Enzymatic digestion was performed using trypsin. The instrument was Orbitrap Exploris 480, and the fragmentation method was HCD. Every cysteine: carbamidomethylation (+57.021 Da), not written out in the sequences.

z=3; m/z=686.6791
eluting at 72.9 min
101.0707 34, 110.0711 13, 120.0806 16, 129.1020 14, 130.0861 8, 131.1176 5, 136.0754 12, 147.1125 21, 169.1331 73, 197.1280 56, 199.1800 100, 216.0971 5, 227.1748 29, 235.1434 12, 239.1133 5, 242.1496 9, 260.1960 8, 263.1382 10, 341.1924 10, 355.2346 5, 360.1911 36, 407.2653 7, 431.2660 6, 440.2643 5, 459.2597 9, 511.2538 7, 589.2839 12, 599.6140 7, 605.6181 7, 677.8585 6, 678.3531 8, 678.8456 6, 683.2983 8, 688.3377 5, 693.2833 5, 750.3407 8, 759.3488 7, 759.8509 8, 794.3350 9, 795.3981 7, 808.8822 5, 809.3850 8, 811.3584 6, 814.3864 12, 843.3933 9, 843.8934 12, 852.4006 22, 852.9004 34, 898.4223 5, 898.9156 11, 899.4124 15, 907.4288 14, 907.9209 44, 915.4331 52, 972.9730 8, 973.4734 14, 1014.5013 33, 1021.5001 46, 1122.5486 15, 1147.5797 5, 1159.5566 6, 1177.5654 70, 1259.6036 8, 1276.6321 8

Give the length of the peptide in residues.
Number of residues: 17.

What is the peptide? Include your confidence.
* LLQSVEEHTPEMQEFIK	0.99

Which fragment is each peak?
147.11 (y1), 260.20 (y2), 407.27 (y3), 795.40 (y6), 1021.50 (y8), 511.25 (y8^2), 1122.55 (y9), 1259.60 (y10), 759.35 (y12^2), 808.88 (y13^2), 852.40 (y14^2), 972.97 (y16^2), 227.17 (b2), 355.23 (b3), 129.10 (y1-H2O), 130.09 (y1-NH3), 907.43 (y7-NH3), 750.34 (y12-H2O^2), 843.39 (y14-H2O^2), 843.89 (y14-NH3^2), 907.92 (y15-NH3^2), 199.18 (a2), 101.07 (Q immonium), 110.07 (H immonium), 120.08 (F immonium), 759.85 (y12^2 isotope), 809.39 (y13^2 isotope), 852.90 (y14^2 isotope), 973.47 (y16^2 isotope)

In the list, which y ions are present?
y1, y2, y3, y6, y8, y9, y10, y12, y13, y14 and y16.

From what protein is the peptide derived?
Aminoglycoside phosphotransferase family protein (DWZ32_09530, A0AB37M9Q6, Bacteroides intestinalis), residues 341 to 357 (other genes whose proteins hold it: 4).

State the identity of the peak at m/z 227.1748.
Peak m/z 227.1748 -> b2: the first 2 residues (LL), charge 1+.